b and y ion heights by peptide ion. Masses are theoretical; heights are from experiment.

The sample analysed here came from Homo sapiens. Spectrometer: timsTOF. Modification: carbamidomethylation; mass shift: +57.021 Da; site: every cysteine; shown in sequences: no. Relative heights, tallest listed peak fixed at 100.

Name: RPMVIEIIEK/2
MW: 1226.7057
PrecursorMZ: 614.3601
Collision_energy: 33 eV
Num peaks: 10
389.239 37 y(3)
484.270 42 b(4)
502.324 57 y(4)
597.354 64 b(5)
631.366 48 y(5)
726.397 55 b(6)
839.481 100 b(7)
952.565 30 b(8)
1071.612 24 y(9)
1081.607 35 b(9)

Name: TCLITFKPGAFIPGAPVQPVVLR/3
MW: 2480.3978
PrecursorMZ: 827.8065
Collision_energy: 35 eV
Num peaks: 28
375.170 27 b(3)
454.290 33 y(8)^2
488.254 18 b(4)
489.808 25 y(9)^2
566.846 100 y(11)^2
583.393 13 y(5)
589.301 22 b(5)
618.826 21 b(11)^2
623.388 17 y(12)^2
675.368 34 b(12)^2
711.451 23 y(6)
736.370 18 b(6)
787.924 18 b(15)^2
809.477 17 y(16)^2
810.520 5 y(7)
864.465 2 b(7)
907.572 61 y(8)
947.059 25 y(18)^2
978.609 7 y(9)
997.583 16 y(19)^2
1035.631 19 y(10)
1054.125 32 y(20)^2
1089.576 9 b(10)
1110.667 10 y(21)^2
1132.684 15 y(11)
1236.645 17 b(11)
1349.729 14 b(12)
1574.840 13 b(15)

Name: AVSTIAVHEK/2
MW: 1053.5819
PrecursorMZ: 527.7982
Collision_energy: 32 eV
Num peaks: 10
258.145 28 b(3)
359.193 32 b(4)
413.214 51 y(3)
512.283 36 y(4)
543.314 41 b(6)
583.320 60 y(5)
696.404 34 y(6)
779.441 5 b(8)
797.452 38 y(7)
884.484 100 y(8)

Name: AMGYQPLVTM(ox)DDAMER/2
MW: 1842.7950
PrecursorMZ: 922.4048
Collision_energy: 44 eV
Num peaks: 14
260.106 92 b(3)
423.170 99 b(4)
435.202 36 y(3)
506.239 75 y(4)
551.228 41 b(5)
648.281 92 b(6)
736.293 92 y(6)
761.365 71 b(7)
860.433 76 b(8)
883.328 88 y(7)
984.376 100 y(8)
1083.445 72 y(9)
1223.543 30 b(11)
1293.581 37 y(11)